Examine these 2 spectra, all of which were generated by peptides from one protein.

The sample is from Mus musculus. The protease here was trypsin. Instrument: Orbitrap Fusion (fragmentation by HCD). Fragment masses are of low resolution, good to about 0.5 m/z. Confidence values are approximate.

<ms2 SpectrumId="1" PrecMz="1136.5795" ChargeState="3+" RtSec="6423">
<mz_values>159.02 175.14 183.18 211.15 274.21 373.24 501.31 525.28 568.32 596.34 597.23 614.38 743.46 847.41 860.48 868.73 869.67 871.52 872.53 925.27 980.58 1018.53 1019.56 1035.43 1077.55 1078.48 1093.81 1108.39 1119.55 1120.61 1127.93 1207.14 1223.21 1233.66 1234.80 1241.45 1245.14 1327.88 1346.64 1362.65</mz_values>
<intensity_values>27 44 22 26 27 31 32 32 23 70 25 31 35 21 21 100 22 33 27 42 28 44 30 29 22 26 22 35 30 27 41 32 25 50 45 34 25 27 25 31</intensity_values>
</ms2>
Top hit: GPDLAAAPYSTQNSSVLPLYENTFQELQVVR, probability 99%
Peak labels: y1 = 175.14 | y2 = 274.21 | y3 = 373.24 | y4 = 501.31 | b6 = 525.28 | a7 = 568.32 | b7 = 596.34 | b7 M+1 = 597.23 | y5 = 614.38 | y6 = 743.46 | y14^2 = 868.73 | y7 = 871.52 | y15^2 = 925.27 | y8 = 1018.53 | y8 M+1 = 1019.56 | y9 = 1119.55 | y9 M+1 = 1120.61 | y10 = 1233.66 | y10 M+1 = 1234.80 | y11 = 1362.65

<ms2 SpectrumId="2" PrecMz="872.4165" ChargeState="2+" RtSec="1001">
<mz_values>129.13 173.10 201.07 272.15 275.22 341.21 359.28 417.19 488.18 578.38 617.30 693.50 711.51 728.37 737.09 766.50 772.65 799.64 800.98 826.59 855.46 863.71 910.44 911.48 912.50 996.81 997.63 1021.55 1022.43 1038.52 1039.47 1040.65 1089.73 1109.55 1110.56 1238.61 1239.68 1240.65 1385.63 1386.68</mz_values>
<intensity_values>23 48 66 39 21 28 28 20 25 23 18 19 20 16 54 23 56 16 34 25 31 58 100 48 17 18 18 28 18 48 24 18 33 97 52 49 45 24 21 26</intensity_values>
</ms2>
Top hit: SLASFEAQGSGMSSEKK, probability 99%
Peak labels: y1-H2O = 129.13 | a2 = 173.10 | b2 = 201.07 | b3 = 272.15 | y2 = 275.22 | b4-H2O = 341.21 | b4 = 359.28 | b5-H2O = 488.18 | y5 = 578.38 | b6-H2O = 617.30 | y13^2 = 693.50 | y14^2 = 737.09 | y7 = 766.50 | y15^2 = 772.65 | b16^2 = 799.64 | prec-H2O^2 = 863.71 | y9 = 910.44 | y9 M+1 = 911.48 | y10-NH3 = 1021.55 | y10-NH3 M+1 = 1022.43 | y10 = 1038.52 | y10 M+1 = 1039.47 | y11 = 1109.55 | y11 M+1 = 1110.56 | y12 = 1238.61 | y12 M+1 = 1239.68 | y13 = 1385.63

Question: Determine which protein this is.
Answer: Protein ITPRID2 (Itprid2, Q922B9).

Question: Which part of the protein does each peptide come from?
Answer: SLASFEAQGSGMSSEKK (664-680), GPDLAAAPYSTQNSSVLPLYENTFQELQVVR (931-961).

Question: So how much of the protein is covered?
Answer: They account for 48 of the protein's 1252 residues (4%).